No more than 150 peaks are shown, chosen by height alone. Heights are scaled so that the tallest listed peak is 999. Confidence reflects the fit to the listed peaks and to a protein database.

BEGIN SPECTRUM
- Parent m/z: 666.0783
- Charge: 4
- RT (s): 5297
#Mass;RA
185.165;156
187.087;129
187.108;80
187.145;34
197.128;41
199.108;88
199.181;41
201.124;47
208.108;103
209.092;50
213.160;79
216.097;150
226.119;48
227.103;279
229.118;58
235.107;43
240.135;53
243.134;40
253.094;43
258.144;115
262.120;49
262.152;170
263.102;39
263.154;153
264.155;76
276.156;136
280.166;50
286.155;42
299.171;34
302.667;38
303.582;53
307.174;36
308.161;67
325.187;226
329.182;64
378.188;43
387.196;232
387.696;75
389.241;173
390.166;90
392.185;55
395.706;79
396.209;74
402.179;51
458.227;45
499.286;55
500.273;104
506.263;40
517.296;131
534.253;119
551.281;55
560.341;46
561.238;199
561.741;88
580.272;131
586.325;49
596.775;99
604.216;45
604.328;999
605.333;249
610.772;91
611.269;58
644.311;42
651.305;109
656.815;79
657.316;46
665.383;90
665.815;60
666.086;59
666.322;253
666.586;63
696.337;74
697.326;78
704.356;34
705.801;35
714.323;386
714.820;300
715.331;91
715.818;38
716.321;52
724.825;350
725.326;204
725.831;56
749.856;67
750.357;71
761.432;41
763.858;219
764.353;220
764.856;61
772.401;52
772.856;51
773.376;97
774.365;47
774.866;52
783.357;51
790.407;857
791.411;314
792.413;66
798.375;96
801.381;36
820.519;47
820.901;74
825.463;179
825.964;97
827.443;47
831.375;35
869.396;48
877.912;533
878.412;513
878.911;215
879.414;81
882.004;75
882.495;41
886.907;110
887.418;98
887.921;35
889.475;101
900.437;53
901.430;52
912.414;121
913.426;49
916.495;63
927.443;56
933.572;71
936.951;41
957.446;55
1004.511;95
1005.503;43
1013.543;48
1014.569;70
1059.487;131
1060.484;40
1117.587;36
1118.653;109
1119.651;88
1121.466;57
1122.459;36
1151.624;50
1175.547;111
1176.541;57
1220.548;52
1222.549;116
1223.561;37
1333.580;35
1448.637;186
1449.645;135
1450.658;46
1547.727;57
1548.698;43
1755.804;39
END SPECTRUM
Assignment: QPVPEYFNFAHDVLDVWSQLEK [0.99]
Formula: C125H177N29O36
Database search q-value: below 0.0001
Residues the ladder does not order: Q1-P2, P4-E5, Y6-V13, E21-K22
Marked peaks: 276.156 -> y2, 389.241 -> y3, 517.296 -> y4, 604.328 -> y5, 302.667 -> y5++, 790.407 -> y6, 395.706 -> y6++, 889.475 -> y7, 1004.511 -> y8, 1117.587 -> y9, 704.356 -> y17+++, 226.119 -> b2, 325.187 -> b3, 551.281 -> b5, 772.856 -> b13++, 886.907 -> b15++, 258.144 -> y2-H2O, 499.286 -> y4-H2O, 500.273 -> y4-NH3, 586.325 -> y5-H2O, 772.401 -> y6-H2O, 773.376 -> y6-NH3, 387.196 -> y6-NH3++, 208.108 -> b2-H2O, 209.092 -> b2-NH3, 307.174 -> b3-H2O, 308.161 -> b3-NH3, 534.253 -> b5-NH3, 696.337 -> b6-H2O, 697.326 -> b6-NH3, 957.446 -> b8-H2O, 1175.547 -> b10-H2O, 656.815 -> b11-H2O++, 714.323 -> b12-H2O++, 763.858 -> b13-H2O++, 820.901 -> b14-NH3++, 1755.804 -> b15-NH3, 877.912 -> b15-H2O++, 927.443 -> b16-H2O++, 185.165 -> VL-CO internal, 197.128 -> PV internal, 199.108 -> PE-CO internal, 201.124 -> LD-CO internal, 213.160 -> VL internal, 216.097 -> SQ internal, 227.103 -> PE internal, 229.118 -> LD internal, 243.134 -> LE internal, 253.094 -> HD internal, 262.120 -> FN internal, 286.155 -> VW internal, 329.182 -> SQL internal, 390.166 -> PEY internal, 402.179 -> WSQ internal, 458.227 -> SQLE internal, 387.696 -> y6-NH3++ iso1, 396.209 -> y6++ iso1, 605.333 -> y5 iso1, 657.316 -> b11-H2O++ iso1, 714.820 -> b12-H2O++ iso1, 764.353 -> b13-H2O++ iso1, 764.856 -> b13-H2O++ iso2, 791.411 -> y6 iso1, 792.413 -> y6 iso2, 878.412 -> b15-H2O++ iso1, 878.911 -> b15-H2O++ iso2, 879.414 -> b15-H2O++ iso3, 1176.541 -> b10-H2O iso1

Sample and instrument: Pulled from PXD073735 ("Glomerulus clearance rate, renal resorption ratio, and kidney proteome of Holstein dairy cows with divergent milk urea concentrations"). The sample is from Bos taurus. Sample conditions: strain: German Holstein; material: kidney cortex and medulla; medium: total mixed ration, 15% crude protein. For digestion, trypsin was used. Which instrument? Q Exactive HF.